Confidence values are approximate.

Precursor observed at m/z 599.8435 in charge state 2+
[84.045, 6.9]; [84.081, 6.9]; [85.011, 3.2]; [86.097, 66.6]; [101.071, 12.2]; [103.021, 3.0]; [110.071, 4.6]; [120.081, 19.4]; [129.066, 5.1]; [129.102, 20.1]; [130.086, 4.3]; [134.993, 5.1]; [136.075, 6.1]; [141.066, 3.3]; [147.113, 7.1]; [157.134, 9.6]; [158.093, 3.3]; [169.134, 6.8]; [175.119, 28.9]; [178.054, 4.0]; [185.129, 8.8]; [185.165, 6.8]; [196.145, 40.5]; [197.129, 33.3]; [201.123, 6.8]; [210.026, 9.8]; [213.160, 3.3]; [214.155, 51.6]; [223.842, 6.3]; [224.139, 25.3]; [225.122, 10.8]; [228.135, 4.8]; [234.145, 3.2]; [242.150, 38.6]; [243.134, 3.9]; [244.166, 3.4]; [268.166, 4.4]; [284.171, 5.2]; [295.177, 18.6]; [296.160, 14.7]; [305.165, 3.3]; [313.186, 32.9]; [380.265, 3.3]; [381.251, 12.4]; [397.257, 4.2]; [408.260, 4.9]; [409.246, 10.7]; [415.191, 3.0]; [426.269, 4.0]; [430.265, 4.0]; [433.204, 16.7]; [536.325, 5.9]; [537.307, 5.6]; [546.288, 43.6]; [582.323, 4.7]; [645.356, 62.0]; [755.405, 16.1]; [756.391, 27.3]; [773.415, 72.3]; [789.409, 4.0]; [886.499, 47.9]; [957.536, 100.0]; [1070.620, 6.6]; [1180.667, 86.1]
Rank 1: QLALQVLEER
ID confidence: 0.99
Molecular formula: C52H91N15O17
Mass error: +0.6 ppm
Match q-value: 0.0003
Species: Saccharomyces cerevisiae
Fragment matches: 175.119 = y1, 433.204 = y3, 546.288 = y4, 645.356 = y5, 773.415 = y6, 886.499 = y7, 957.536 = y8, 1070.620 = y9, 242.150 = b2, 313.186 = b3, 426.269 = b4, 158.093 = y1-NH3, 415.191 = y3-H2O, 755.405 = y6-H2O, 756.391 = y6-NH3, 224.139 = b2-H2O, 225.122 = b2-NH3, 295.177 = b3-H2O, 296.160 = b3-NH3, 408.260 = b4-H2O, 409.246 = b4-NH3, 536.325 = b5-H2O, 537.307 = b5-NH3, 101.071 = a1, 214.155 = a2, 157.134 = internal LA-CO, 185.129 = internal LA, 185.165 = internal VL-CO, 213.160 = internal VL, 228.135 = internal QV, 243.134 = internal LE, 84.045 = Imm-E-H2O, 86.097 = Imm-L/I

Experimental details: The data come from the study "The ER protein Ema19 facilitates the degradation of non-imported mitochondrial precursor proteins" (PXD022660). Organisms in this study: Chlamydomonas reinhardtii and Saccharomyces cerevisiae. Digested with trypsin. Instrument used: Q Exactive HF. Charge deconvolution was applied to those fragments whose charge was readable.